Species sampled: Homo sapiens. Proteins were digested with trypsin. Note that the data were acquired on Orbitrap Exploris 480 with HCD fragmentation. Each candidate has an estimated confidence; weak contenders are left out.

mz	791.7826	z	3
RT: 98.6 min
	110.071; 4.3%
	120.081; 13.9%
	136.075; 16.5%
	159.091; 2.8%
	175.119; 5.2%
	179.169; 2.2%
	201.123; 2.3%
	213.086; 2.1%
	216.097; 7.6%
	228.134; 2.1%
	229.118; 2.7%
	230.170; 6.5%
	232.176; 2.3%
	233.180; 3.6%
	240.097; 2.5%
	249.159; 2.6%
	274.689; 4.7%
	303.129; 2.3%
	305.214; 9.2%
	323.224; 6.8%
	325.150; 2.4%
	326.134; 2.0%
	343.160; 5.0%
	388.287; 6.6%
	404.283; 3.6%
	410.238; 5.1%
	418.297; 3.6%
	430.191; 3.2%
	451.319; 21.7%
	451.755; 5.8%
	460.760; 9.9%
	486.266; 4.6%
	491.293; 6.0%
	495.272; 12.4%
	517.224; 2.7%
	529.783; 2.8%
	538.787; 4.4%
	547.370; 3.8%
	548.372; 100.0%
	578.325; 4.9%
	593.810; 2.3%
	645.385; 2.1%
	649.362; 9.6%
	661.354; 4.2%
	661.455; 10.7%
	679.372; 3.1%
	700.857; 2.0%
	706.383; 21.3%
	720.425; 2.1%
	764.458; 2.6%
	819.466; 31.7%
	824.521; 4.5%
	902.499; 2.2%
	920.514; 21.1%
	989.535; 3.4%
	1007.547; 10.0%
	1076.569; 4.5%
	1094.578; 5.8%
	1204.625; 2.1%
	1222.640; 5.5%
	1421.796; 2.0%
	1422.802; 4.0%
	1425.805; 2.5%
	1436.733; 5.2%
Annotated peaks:
136.075,Y immonium
159.091,W immonium
201.123,DL-CO internal
216.097,SQ internal
228.134,QV internal
229.118,DL internal
274.689,y2^2+
303.129,SSQ internal
305.214,intact tag
343.160,QVD internal
430.191,SQVD internal
451.319,y1
491.293,b1
548.372,y2
578.325,b2
649.362,b3
661.455,y3
706.383,b4
819.466,b5
824.521,y4
902.499,b6-H2O
920.514,b6
989.535,b7-H2O
1007.547,b7
1076.569,b8-H2O
1094.578,b8
1204.625,b9-H2O
1222.640,b9
1436.733,b11
Assignment: [TMTpro]-WSAGLTSSQVDLYIPK[TMTpro] (99%)
Modifications: a TMTpro tag on the N-terminus and a TMTpro tag on K16; Monoisotopic mass: 2372.3237 Da; Error: +1.0 ppm; Share of listed intensity explained: 69%; Cleavages seen: 14 of 15; Protein match: Corticosteroid-binding globulin (SERPINA6, P08185); Organism: Homo sapiens; Neutral mass: 2372.326 Da; Order not shown by the fragments: V10-D11